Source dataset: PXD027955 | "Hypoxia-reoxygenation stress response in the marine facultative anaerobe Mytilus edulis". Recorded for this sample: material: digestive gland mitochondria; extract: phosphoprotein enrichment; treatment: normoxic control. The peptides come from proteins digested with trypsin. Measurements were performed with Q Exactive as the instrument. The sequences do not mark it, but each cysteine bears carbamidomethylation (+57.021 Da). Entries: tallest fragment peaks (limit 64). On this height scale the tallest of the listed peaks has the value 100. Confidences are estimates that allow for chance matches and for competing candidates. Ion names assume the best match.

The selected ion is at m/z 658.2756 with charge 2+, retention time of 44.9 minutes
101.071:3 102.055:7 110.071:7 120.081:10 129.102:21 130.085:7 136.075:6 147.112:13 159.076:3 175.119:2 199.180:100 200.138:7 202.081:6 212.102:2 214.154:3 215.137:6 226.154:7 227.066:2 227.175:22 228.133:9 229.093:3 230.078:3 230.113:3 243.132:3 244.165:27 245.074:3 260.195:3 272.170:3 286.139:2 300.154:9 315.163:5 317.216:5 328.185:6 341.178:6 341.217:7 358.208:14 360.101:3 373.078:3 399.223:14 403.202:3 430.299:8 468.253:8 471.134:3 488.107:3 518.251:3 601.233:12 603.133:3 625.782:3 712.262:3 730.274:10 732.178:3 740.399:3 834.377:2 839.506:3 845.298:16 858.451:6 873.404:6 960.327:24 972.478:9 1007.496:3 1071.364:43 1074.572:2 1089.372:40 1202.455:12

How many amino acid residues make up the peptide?
Residue count: 10.

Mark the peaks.
y1 at 147.112, y2 at 244.165, y3 at 358.208, y4 at 601.233, y5 at 730.274, y6 at 845.298, y7 at 960.327, y8 at 1089.372, y9 at 1202.455, b2 at 227.175, y1-H2O at 129.102, y1-NH3 at 130.085, y2-H2O at 226.154, y3-NH3 at 341.178, y5-H2O at 712.262, y8-H2O at 1071.364, a2 at 199.180, internal-NP at 212.102, internal-IE-CO at 215.137, internal-ED-H2O at 227.066, internal-IE at 243.132, internal-ED at 245.074, internal-EDD at 360.101, internal-EY(+79.97) at 373.078, internal-DEY(+79.97) at 488.107, internal-DDEY(+79.97) at 603.133, E immonium at 102.055, Y immonium at 136.075

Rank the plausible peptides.
IIEDDEY(+79.97)NPK, firm

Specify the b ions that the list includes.
b2.

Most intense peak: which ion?
mz=199.180; ion=a2; description=the first 2 residues (II), charge 1+, minus CO

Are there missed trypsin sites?
No missed sites.